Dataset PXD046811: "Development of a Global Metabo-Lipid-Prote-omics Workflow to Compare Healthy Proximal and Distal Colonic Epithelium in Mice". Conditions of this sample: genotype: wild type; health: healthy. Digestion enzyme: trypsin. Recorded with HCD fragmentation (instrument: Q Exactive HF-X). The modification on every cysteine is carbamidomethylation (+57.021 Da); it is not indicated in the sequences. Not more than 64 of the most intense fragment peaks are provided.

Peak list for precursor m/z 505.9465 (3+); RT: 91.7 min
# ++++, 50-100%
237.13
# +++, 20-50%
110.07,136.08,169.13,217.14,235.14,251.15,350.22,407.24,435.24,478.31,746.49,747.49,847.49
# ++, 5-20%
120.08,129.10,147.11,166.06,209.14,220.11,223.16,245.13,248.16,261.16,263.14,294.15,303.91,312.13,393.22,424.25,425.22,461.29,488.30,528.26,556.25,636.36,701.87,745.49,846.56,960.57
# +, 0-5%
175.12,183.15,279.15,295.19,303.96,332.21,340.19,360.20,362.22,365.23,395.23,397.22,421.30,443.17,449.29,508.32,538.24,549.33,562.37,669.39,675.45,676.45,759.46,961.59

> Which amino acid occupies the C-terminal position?
K (lysine).

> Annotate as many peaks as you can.
  147.11 y1 +K
  248.16 y2 +T
  395.23 y3 +F
  508.32 y4 +L
  847.49 y7 +PIE
  424.25 y7^2
  960.57 y8 +L
  549.33 y9^2 +H
  636.36 y11^2 +SS
  701.87 y12^2 +M
  245.13 b2 +IM
  556.25 b5 +SSH
  129.10 y1-H2O
  538.24 b5-H2O
  217.14 a2
  528.26 a5
  312.13 int SSH
  340.19 int PIE
  425.22 int SSHL
  435.24 int SHLP
  443.17 int MSSH
  110.07 imm H
  120.08 imm F

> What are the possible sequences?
{"IMSSHLPIELFTK": "confident"}